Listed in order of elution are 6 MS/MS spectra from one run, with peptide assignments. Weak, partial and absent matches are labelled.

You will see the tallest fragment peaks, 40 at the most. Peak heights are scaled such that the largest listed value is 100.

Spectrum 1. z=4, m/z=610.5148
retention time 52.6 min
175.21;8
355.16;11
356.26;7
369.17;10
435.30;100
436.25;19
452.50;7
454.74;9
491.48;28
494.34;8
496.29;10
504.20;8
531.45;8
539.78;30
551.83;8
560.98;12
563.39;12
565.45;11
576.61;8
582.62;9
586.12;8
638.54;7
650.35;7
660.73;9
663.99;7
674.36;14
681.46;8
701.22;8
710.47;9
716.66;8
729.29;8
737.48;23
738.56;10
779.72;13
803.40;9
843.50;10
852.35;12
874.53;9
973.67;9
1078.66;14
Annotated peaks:
175.21 → y1
369.17 → y6++
435.30 → y3
436.25 → y3 M+1
491.48 → y8++
504.20 → b9++
539.78 → y9++
551.83 → b10-H2O++
560.98 → b10++
563.39 → y4
576.61 → y14+++
650.35 → y5
660.73 → y11++
681.46 → b12++
737.48 → y6
738.56 → y6 M+1
1078.66 → y9
Assignment: NGGETSEMYLIQPEDSSKPYR plus a calcium ion in place of two protons (+37.947 Da), site not determined
P(correct): 90%
Could also be: nothing close

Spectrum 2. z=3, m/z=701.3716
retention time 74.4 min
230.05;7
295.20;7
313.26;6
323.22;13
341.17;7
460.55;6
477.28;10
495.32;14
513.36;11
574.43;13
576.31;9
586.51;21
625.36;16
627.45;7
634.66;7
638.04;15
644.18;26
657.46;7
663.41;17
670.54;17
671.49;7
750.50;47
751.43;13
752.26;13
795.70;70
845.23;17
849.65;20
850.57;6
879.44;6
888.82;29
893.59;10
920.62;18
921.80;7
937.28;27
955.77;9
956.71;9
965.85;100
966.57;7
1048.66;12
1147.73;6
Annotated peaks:
495.32 → b6-H2O
513.36 → b6
574.43 → y10++
576.31 → y4
625.36 → y17+++
627.45 → b13++
644.18 → y18+++
663.41 → y5
750.50 → y6
751.43 → y6 M+1
752.26 → y13++
795.70 → y14++
845.23 → y15++
849.65 → y7
850.57 → y7 M+1
888.82 → y16++
920.62 → y8
921.80 → y8 M+1
937.28 → y17++
955.77 → b19-H2O++ or b10
965.85 → y18++
1048.66 → y9
1147.73 → y10
Assignment: TAGPSVSELIVQAVSSSK(cam)ER
P(correct): 60%
Could also be: TAGPSVSELIVQAVSSSKE(cam)R (prob. 10%); something unlisted (prob. 30%)
The site of the modification is ambiguous.

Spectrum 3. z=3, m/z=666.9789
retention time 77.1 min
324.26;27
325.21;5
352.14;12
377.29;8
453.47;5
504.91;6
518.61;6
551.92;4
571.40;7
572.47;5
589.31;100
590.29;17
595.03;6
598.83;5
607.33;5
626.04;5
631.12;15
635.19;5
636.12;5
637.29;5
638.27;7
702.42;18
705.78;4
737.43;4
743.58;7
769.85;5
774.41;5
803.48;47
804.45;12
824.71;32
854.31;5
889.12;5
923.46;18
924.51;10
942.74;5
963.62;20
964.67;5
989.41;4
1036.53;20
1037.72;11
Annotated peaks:
324.26 → a2
352.14 → b2
377.29 → y3
571.40 → y5-H2O
589.31 → y5
590.29 → y5 M+1
598.83 → b9++
702.42 → y6
705.78 → b11++
737.43 → b5
803.48 → y7
804.45 → y7 M+1
824.71 → y14++
923.46 → b7
924.51 → b7 M+1
963.62 → y8
964.67 → y8 M+1
1036.53 → b8
1037.72 → b8 M+1
Assignment: (cam)-FFTFHADIC(cam)TLPDTEK
P(correct): 70%
Could also be: something unlisted (prob. 30%)

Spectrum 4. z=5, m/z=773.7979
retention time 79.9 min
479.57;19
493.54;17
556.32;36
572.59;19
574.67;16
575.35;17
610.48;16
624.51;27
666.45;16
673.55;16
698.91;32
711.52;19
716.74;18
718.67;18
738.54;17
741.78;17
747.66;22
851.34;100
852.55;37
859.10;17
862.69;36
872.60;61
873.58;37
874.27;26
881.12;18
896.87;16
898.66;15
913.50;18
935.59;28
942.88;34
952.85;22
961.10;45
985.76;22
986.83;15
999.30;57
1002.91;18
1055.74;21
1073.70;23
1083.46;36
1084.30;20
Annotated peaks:
493.54 → b10++
574.67 → b6
624.51 → b12++
673.55 → b7
716.74 → y13++
747.66 → y7
851.34 → y16++
862.69 → y8
872.60 → b9
873.58 → b9 M+1
961.10 → y27+++
985.76 → b10
986.83 → b10 M+1
999.30 → b19++
1083.46 → b21++
Assignment: KGSITSVQAIYVPADDLTDPAPATTFAHLDATTVLSR with a sodium ion in place of a proton (+21.982 Da) (unlocalised)
P(correct): 40%
Could also be: something unlisted (prob. 60%)

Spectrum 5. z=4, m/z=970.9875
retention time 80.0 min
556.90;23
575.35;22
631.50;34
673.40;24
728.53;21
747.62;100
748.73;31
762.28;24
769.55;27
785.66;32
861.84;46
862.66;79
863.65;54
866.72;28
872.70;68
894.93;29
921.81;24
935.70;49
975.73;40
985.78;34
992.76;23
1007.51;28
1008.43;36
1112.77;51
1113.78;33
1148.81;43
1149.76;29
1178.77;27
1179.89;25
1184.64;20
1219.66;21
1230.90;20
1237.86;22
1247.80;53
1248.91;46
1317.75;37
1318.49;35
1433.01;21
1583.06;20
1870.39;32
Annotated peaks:
556.90 → y10++
747.62 → y7
748.73 → y7 M+1
862.66 → y8
863.65 → y8 M+1
872.70 → b9
921.81 → b18-H2O++
975.73 → y9
985.78 → b10
1112.77 → y10
1113.78 → y10 M+1
1148.81 → b11
1149.76 → b11 M+1
1247.80 → b12
1248.91 → b12 M+1
1317.75 → y25++
Assignment: KGSITSVQAIYVPADDLTDPAPATTFAHLDATTVLSR plus a calcium ion in place of two protons (+37.947 Da), site not determined
P(correct): 40%
Could also be: something unlisted (prob. 60%)

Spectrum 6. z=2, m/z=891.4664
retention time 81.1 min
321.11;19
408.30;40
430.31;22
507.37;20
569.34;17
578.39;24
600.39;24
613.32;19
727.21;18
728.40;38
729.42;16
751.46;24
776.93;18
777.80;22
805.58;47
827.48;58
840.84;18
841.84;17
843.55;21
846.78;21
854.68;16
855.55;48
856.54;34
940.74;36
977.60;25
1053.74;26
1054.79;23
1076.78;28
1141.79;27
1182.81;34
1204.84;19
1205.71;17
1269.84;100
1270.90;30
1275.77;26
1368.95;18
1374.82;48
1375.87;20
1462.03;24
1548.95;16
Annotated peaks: no ion series assigned
Assignment: none found

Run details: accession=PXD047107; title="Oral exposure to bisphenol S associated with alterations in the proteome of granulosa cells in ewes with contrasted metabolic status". The specimen is from Ovis aries. Recorded for this sample: strain: Ile-de-France; material: granulosa cells from preovulatory follicles; fraction: gel band 3. The peptides result from digestion with trypsin. The measurements were made on LTQ Orbitrap Velos. Fragments were measured at unit resolution, so match them within 0.5 m/z.